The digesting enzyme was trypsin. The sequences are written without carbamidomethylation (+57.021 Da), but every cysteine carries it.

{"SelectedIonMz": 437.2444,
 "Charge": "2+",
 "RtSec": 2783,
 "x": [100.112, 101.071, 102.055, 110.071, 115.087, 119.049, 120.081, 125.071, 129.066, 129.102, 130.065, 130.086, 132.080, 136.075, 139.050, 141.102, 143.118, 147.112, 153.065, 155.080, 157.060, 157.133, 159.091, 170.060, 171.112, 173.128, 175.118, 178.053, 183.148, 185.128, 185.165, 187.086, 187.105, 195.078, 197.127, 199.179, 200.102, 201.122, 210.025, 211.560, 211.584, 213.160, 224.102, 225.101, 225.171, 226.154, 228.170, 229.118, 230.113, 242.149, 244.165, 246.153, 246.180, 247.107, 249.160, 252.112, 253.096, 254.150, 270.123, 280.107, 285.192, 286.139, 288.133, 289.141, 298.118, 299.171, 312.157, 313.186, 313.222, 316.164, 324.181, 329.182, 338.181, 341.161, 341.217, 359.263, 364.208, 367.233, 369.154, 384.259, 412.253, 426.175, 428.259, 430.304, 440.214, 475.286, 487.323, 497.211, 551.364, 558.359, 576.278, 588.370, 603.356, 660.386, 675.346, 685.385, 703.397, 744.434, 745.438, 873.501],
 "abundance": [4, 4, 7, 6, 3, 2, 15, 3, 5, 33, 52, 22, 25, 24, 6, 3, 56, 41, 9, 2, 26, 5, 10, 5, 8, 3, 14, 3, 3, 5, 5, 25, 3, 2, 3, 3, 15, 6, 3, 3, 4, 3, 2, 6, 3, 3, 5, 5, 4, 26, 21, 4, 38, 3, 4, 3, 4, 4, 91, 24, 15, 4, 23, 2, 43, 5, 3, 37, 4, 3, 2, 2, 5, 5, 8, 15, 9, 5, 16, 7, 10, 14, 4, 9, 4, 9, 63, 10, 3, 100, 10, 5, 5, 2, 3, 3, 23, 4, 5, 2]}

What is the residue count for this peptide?
8 residues.

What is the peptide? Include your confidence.
EWAGALVK (very high)

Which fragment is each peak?
a1 at 102.055, y1-H2O at 129.102, y1-NH3 at 130.086, y1 at 147.112, immonium W at 159.091, internal-AGA at 200.102, y2-H2O at 228.170, internal-GAL at 242.149, y5(2+) at 244.165, y2 at 246.180, a2 at 288.133, a2 M+1 at 289.141, b2-H2O at 298.118, internal-AGAL at 313.186, internal-GALV at 341.217, y3 at 359.263, y7-NH3(2+) at 364.208, b3-H2O at 369.154, b4-H2O at 426.175, y4 at 430.304, y5 at 487.323, b5-H2O at 497.211, y6 at 558.359, y7 at 744.434

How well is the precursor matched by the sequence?
Compared with the calculated m/z (437.2451), the error amounts to -1.6 ppm.

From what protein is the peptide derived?
RB1-inducible coiled-coil protein 1 (Rb1cc1, Q9ESK9, Mus musculus), residues 514 to 521 (shared; other genes: 1).

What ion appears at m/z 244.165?
Assignment for m/z 244.165: y5(2+), i.e. the last 5 residues (GALVK), charge 2+.